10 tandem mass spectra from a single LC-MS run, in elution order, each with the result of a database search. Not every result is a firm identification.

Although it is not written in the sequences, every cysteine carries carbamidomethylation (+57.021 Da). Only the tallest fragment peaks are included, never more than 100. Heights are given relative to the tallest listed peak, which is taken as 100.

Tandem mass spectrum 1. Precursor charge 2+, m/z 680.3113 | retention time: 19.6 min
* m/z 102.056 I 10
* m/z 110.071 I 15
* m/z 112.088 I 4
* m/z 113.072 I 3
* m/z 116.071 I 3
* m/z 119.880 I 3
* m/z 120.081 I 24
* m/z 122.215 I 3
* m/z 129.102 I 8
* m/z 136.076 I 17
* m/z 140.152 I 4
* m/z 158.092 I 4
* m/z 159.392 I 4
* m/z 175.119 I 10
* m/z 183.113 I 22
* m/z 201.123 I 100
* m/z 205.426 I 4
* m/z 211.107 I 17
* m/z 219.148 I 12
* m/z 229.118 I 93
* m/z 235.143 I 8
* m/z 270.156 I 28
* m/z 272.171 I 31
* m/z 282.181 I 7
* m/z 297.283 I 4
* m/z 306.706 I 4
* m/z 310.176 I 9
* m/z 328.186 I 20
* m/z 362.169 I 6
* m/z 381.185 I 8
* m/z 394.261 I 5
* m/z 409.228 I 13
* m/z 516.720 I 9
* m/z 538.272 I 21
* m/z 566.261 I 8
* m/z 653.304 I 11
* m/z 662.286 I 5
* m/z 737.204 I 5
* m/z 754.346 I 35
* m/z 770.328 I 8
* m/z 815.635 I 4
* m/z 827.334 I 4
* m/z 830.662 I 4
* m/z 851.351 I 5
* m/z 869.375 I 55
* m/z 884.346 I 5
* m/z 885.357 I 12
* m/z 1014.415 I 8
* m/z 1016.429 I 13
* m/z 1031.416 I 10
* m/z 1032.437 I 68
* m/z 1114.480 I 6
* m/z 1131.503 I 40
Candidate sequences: unidentified
Measured neutral mass: 1358.608 Da

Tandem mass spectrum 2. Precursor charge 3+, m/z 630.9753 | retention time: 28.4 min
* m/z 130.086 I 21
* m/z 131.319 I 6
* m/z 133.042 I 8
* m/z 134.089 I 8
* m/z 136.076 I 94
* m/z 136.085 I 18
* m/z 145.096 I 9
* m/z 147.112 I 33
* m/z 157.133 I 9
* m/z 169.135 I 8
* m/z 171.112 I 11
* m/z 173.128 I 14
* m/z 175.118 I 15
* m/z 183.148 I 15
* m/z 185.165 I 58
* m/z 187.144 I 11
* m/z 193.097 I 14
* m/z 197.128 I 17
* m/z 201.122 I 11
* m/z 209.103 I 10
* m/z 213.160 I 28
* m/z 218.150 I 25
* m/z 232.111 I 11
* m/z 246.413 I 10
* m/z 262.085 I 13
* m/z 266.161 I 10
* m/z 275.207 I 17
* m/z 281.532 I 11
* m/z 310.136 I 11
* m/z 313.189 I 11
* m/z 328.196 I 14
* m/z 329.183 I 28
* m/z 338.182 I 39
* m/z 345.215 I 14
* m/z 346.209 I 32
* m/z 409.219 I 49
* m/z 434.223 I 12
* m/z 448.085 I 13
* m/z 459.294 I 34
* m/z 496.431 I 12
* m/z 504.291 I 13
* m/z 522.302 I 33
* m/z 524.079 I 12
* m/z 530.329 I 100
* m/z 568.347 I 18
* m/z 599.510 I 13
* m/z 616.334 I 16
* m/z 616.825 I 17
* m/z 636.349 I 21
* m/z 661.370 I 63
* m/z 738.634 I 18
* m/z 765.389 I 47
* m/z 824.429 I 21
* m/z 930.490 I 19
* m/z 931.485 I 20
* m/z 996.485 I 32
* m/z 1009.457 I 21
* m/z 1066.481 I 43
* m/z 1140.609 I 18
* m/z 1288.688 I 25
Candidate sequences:
1. TVHAINEEDGYMALQAK selected as M+1 | confident, 99%
Intensity explained: 60%
Protein match: Pyridine nucleotide-disulfide oxidoreductase (HMP0721_2297, E6MJW2)
Residues: 95-111
Measured neutral mass: 1889.904 Da (M+1 peak)
Stretches of unproven order: T1-V2
Matched peaks:
* 130.086 = y1-NH3
* 136.076 = immonium Y
* 147.112 = y1
* 173.128 = a2
* 201.122 = b2
* 209.103 = internal HA
* 218.150 = y2
* 313.189 = internal ALQ
* 328.196 = y3-H2O
* 329.183 = y3-NH3
* 338.182 = b3
* 346.209 = y3
* 409.219 = b4
* 459.294 = y4
* 504.291 = b5-H2O
* 522.302 = b5
* 530.329 = y5
* 636.349 = b6
* 661.370 = y6
* 765.389 = b7
* 824.429 = y7
* 996.485 = y9
* 1009.457 = b9
* 1066.481 = b10

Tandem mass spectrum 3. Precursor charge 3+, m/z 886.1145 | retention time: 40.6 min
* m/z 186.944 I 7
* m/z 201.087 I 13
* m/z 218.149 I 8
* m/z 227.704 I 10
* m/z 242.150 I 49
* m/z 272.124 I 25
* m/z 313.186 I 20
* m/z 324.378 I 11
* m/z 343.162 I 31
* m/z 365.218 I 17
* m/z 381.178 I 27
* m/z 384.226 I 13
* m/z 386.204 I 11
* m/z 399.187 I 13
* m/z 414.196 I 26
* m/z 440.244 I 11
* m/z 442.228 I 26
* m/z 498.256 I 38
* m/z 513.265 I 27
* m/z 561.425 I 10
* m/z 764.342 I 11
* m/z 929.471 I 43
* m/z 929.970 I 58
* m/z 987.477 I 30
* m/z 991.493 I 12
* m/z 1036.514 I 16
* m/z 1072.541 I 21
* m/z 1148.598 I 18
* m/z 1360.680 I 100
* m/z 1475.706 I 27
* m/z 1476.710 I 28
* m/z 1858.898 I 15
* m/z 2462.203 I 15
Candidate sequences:
1. AVAAEAAVDPSVVDPDAVDRENVFAK selected as M+1 | fairly confident, 90%
Intensity explained: 71%
Protein match: Transporter, CPA2 family (HMP0721_1401, E6MHB6)
Residues: 403-428
Measured neutral mass: 2655.322 Da (M+1 peak)
Stretches of unproven order: A1-A3, V8-D9, P10-V13, P15-D16, A17-V23, A25-K26
Matched peaks:
* 201.087 = internal AE
* 218.149 = y2
* 242.150 = b3
* 272.124 = internal AAE
* 313.186 = b4
* 343.162 = internal ENV
* 365.218 = y3
* 399.187 = internal VDPS
* 442.228 = b5
* 498.256 = internal PSVVD
* 513.265 = b6
* 929.471 = y17^2
* 929.970 = y17^2 isotope
* 1036.514 = y19^2
* 1148.598 = y10
* 1360.680 = y12
* 1475.706 = y13
* 1476.710 = y13 isotope

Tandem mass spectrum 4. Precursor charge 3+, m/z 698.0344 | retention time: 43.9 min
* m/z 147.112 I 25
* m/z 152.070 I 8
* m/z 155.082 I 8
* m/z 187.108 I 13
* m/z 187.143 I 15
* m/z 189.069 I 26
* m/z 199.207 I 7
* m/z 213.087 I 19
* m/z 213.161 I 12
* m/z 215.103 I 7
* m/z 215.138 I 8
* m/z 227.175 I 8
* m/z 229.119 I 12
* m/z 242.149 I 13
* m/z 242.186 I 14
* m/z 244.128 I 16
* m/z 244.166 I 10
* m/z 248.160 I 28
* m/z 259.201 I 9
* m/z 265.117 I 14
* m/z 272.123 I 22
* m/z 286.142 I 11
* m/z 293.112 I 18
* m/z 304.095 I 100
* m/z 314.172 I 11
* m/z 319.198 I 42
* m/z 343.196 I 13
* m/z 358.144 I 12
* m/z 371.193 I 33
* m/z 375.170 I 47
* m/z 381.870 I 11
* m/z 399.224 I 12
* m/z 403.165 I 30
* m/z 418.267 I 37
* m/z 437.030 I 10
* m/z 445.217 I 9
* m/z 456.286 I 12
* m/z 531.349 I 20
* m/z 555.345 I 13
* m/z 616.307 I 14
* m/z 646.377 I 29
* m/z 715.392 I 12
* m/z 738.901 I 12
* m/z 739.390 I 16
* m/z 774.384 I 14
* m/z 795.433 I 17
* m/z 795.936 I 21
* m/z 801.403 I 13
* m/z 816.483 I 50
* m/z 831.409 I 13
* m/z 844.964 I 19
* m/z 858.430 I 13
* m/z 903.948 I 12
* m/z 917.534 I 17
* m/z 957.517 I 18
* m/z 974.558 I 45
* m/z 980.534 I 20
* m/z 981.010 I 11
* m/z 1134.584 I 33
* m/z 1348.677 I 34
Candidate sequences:
1. MGDVVLKDVCGTGIDIVATK selected as M+1 | confident, 99%
Intensity explained: 74%
Protein match: 4Fe-4S Mo/W bis-MGD-type domain-containing protein (HMP0721_2296, E6MJW1)
Residues: 95-114
Measured neutral mass: 2091.081 Da (M+1 peak)
Stretches of unproven order: G13-I14
Matched peaks:
* 147.112 = y1
* 187.108 = internal DV-CO
* 189.069 = b2
* 213.161 = internal VL
* 215.103 = internal DV
* 229.119 = internal ID
* 242.186 = internal LK
* 244.128 = internal KD
* 248.160 = y2
* 272.123 = internal GDV
* 286.142 = internal GID
* 304.095 = b3
* 314.172 = internal DVV
* 319.198 = y3
* 343.196 = internal KDV
* 371.193 = internal GDVV
* 375.170 = a4
* 399.224 = internal GIDI
* 403.165 = b4
* 418.267 = y4
* 531.349 = y5
* 646.377 = y6
* 738.901 = y14^2
* 795.433 = y15^2
* 795.936 = y15^2 isotope
* 816.483 = y8
* 844.964 = y16^2
* 858.430 = b8
* 917.534 = y9
* 957.517 = b9
* 974.558 = y10
* 980.534 = y19^2
* 1134.584 = y11
* 1348.677 = y13

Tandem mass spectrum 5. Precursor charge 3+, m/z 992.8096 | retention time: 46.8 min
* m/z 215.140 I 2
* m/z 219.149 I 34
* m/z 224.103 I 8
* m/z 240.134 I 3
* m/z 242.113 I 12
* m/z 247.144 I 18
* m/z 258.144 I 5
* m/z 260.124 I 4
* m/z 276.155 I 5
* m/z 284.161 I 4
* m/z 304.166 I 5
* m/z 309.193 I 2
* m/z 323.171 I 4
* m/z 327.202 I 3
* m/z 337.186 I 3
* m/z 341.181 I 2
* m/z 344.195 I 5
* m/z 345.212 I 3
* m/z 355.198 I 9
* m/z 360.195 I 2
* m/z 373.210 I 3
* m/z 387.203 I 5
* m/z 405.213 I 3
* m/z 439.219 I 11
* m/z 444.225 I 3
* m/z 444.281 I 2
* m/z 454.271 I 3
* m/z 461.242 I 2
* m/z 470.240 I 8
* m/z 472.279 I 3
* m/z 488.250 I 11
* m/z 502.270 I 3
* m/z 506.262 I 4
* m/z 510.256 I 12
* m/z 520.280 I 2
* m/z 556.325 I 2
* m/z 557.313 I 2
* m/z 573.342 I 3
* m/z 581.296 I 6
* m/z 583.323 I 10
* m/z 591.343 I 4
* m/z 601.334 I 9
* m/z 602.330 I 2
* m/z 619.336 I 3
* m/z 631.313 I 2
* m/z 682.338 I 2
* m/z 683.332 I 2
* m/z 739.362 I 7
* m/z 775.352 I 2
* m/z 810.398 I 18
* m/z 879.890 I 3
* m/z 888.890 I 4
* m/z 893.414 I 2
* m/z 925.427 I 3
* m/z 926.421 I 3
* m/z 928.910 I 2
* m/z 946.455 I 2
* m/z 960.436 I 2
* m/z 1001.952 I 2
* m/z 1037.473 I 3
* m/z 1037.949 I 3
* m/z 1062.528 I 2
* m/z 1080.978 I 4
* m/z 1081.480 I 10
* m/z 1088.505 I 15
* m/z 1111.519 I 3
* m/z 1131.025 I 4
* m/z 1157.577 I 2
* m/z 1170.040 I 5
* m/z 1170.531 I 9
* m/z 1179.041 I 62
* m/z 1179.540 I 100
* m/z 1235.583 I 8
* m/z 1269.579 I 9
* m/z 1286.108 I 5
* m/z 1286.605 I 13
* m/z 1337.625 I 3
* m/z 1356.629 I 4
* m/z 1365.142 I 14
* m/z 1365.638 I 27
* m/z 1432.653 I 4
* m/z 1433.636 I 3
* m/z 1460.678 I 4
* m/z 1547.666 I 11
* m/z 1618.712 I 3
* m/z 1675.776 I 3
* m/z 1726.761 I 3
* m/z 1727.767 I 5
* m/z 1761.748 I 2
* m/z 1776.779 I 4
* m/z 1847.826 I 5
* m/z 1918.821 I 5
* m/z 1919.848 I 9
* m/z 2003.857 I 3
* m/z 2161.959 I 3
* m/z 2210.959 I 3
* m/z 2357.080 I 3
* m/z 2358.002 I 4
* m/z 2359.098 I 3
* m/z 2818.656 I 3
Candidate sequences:
1. FVGTTIPVSAFEGREDGTWDAGTAAYEK selected as M+1 | confident, 99%
Intensity explained: 70%
Protein match: Pyruvate:ferredoxin oxidoreductase (nifJ, E6MEU9)
Residues: 654-681
Measured neutral mass: 2975.407 Da (M+1 peak)
Stretches of unproven order: F1-V2, P7-V8, F11-E12, G13-D16, G17-T18, E27-K28
Matched peaks:
* 215.140 = internal TI
* 219.149 = a2
* 242.113 = internal GTT-H2O
* 247.144 = b2
* 258.144 = y2-H2O
* 260.124 = internal GTT
* 276.155 = y2
* 284.161 = internal PVS
* 304.166 = b3
* 355.198 = internal PVSA
* 373.210 = internal GTTI
* 387.203 = b4-H2O
* 405.213 = b4
* 439.219 = y3
* 488.250 = b5-H2O
* 502.270 = internal PVSAF
* 506.262 = b5
* 510.256 = y4
* 581.296 = y5
* 601.334 = b6-H2O
* 619.336 = b6
* 631.313 = internal PVSAFE
* 682.338 = y6
* 739.362 = y7
* 810.398 = y8
* 925.427 = y9
* 1001.952 = y18^2
* 1037.473 = y19^2
* 1080.978 = y20^2
* 1081.480 = y20^2 isotope
* 1111.519 = y10
* 1170.040 = y22-H2O^2
* 1170.531 = y22-NH3^2
* 1179.041 = y22^2
* 1179.540 = y22^2 isotope
* 1235.583 = y23^2
* 1269.579 = y12
* 1286.108 = y24^2
* 1286.605 = y24^2 isotope
* 1356.629 = y26-NH3^2
* 1365.142 = y26^2
* 1365.638 = y26^2 isotope
* 1726.761 = y16
* 1727.767 = y16 isotope
* 2357.080 = y22

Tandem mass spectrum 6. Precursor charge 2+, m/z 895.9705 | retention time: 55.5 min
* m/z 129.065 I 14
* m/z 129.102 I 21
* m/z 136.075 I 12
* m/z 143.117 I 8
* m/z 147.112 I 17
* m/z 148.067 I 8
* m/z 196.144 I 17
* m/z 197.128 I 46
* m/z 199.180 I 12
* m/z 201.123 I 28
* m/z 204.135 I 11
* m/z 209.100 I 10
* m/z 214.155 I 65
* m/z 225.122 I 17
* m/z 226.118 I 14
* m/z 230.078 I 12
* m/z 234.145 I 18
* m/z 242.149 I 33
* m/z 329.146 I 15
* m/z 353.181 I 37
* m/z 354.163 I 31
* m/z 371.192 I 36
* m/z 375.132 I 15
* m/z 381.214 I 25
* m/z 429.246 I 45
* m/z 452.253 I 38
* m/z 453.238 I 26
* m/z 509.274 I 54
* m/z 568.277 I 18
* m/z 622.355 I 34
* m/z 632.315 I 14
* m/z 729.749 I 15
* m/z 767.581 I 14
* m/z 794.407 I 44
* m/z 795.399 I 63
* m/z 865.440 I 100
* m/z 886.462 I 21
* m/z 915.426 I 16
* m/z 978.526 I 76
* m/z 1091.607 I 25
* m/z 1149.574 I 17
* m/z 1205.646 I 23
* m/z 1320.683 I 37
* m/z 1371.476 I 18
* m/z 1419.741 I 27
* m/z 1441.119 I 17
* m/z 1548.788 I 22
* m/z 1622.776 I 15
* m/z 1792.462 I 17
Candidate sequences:
1. QIEVDNLIAGDIGAFSK selected as M+1 | confident, 99%
Intensity explained: 71%
Protein match: Elongation factor G (fusA, E6MJ20)
Residues: 358-374
Measured neutral mass: 1789.926 Da (M+1 peak)
Stretches of unproven order: Q1-I2, G10-D11
Matched peaks:
* 129.065 = internal AG
* 129.102 = y1-H2O
* 147.112 = y1
* 214.155 = a2
* 225.122 = b2-NH3
* 230.078 = internal DN
* 234.145 = y2
* 242.149 = b2
* 329.146 = internal VDN
* 353.181 = b3-H2O
* 354.163 = b3-NH3
* 371.192 = b3
* 381.214 = y3
* 452.253 = y4
* 453.238 = b4-NH3
* 509.274 = y5
* 622.355 = y6
* 794.407 = y8
* 795.399 = b7-NH3
* 865.440 = y9
* 886.462 = parent-H2O^2
* 978.526 = y10
* 1091.607 = y11
* 1205.646 = y12
* 1320.683 = y13
* 1419.741 = y14
* 1548.788 = y15

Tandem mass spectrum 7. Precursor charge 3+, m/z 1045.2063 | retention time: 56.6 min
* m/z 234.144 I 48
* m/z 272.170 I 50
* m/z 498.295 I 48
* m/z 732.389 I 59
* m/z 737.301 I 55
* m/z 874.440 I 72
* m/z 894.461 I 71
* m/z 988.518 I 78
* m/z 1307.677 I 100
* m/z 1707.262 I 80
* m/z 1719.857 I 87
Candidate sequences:
1. IADKYPADLVLVDPDAEWQVNSAQFISK selected as M+1 | tentative, 60%
2. none of these | tentative, 40%
Measured neutral mass: 3132.597 Da (M+1 peak)
Matched peaks:
* 234.144 = y2
* 874.440 = b8
* 894.461 = y8
* 1307.677 = y11
* 1719.857 = y15

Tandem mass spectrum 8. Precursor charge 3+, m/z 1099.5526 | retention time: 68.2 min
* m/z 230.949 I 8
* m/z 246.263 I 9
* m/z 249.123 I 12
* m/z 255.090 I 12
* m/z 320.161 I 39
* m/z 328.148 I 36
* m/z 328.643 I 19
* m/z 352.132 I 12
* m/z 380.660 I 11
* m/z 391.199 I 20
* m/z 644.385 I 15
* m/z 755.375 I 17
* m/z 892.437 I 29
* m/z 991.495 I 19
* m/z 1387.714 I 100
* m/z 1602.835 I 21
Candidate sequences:
1. TFAAVLENYQNADGSITIPDALVHYMGGVTK selected as M+1 | tentative, 55%
2. none of these | tentative, 45%
Measured neutral mass: 3295.636 Da (M+1 peak)
Matched peaks:
* 249.123 = b2
* 320.161 = b3
* 352.132 = internal YMG
* 391.199 = b4
* 755.375 = y7
* 892.437 = y8
* 991.495 = y9
* 1387.714 = y13

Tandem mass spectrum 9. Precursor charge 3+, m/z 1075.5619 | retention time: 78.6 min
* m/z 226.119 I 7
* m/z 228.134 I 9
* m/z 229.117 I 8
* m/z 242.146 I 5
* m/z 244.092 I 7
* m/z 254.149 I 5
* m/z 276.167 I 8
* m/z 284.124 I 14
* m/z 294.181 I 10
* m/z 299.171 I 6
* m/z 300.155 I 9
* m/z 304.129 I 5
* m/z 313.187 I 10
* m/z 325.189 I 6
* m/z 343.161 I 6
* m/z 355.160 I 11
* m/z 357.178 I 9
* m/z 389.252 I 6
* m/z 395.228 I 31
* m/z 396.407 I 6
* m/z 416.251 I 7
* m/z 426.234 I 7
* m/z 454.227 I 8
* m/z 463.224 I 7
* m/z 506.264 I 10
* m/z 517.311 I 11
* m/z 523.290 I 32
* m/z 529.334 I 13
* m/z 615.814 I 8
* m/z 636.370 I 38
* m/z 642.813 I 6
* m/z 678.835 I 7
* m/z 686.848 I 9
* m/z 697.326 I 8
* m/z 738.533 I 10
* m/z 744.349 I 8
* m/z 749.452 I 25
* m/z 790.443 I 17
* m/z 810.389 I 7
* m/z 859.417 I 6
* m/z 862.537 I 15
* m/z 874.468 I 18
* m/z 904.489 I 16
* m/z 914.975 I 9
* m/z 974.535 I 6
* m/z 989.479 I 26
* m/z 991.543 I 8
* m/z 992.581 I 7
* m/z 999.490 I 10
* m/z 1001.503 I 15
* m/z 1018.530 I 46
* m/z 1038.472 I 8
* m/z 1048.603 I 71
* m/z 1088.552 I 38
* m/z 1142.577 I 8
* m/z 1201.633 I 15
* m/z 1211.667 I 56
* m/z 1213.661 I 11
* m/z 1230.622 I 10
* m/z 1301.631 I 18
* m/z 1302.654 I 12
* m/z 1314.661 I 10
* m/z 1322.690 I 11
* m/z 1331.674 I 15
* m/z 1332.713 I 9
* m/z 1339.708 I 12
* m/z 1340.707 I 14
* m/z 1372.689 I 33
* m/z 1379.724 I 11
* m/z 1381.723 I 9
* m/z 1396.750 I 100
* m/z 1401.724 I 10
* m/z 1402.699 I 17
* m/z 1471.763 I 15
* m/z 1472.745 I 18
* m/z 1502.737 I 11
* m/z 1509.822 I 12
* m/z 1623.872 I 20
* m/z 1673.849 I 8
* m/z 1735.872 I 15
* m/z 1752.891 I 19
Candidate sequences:
1. KTSVINFNNPDAAVENLGQYGELLLQTFK selected as M+1 | confident, 99%
Intensity explained: 70%
Protein match: Barstar (Barnase inhibitor) (HMP0721_1724, E6MI19)
Residues: 47-75
Measured neutral mass: 3223.664 Da (M+1 peak)
Stretches of unproven order: K1-V4, N6-F7, P10-D11, G21-E22, F28-K29
Matched peaks:
* 228.134 = internal IN
* 229.117 = internal VE
* 244.092 = internal EN
* 284.124 = internal PDA
* 294.181 = y2
* 299.171 = b3-H2O
* 300.155 = b3-NH3
* 313.187 = b6-H2O^2
* 343.161 = internal VEN
* 355.160 = internal PDAA
* 357.178 = internal ENL
* 395.228 = y3
* 416.251 = b4
* 454.227 = internal PDAAV
* 506.264 = y4-NH3
* 523.290 = y4
* 529.334 = b5
* 615.814 = b11^2
* 636.370 = y5
* 642.813 = b12-NH3^2
* 686.848 = b13^2
* 749.452 = y6
* 790.443 = b7
* 862.537 = y7
* 904.489 = b8
* 1001.503 = b9-NH3
* 1018.530 = b9
* 1048.603 = y9
* 1088.552 = b20^2
* 1211.667 = y10
* 1230.622 = b11
* 1301.631 = b12
* 1322.690 = y11-NH3
* 1339.708 = y11
* 1340.707 = y11 isotope
* 1372.689 = b13
* 1379.724 = y12-NH3
* 1396.750 = y12
* 1471.763 = b14
* 1509.822 = y13
* 1623.872 = y14
* 1735.872 = y15-NH3
* 1752.891 = y15

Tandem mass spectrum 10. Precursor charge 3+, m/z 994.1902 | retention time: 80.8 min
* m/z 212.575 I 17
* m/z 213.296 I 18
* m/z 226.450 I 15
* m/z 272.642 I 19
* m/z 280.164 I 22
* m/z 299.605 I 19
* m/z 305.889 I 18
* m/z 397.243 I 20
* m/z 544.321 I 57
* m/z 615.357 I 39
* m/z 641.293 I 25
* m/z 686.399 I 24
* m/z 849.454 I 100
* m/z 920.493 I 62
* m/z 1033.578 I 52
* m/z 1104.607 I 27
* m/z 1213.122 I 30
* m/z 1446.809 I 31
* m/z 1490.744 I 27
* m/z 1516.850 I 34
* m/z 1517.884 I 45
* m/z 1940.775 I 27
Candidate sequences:
1. GTPSLVAVEQDATGHALDLALAYAAGLGAAR selected as M+1 | fairly confident, 90%
Intensity explained: 61%
Protein match: Ketol-acid reductoisomerase (NADP(+)) (ilvC, E6MDN0)
Residues: 150-180
Measured neutral mass: 2979.549 Da (M+1 peak)
Stretches of unproven order: G1-V6, A7-H15, A16-L19, G26-R31
Matched peaks:
* 397.243 = internal PSLV
* 544.321 = y6
* 615.357 = y7
* 686.399 = y8
* 849.454 = y9
* 920.493 = y10
* 1033.578 = y11
* 1104.607 = y12
* 1213.122 = y25^2
* 1516.850 = y16

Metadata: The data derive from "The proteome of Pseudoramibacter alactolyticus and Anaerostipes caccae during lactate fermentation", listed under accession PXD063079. The study covers Anaerostipes caccae and Pseudoramibacter alactolyticus. Recorded for this sample: material: cells; time: mid-exponential phase. Peptides were produced with trypsin as the protease. The mass spectrometer used was Q Exactive, with HCD as the fragmentation method.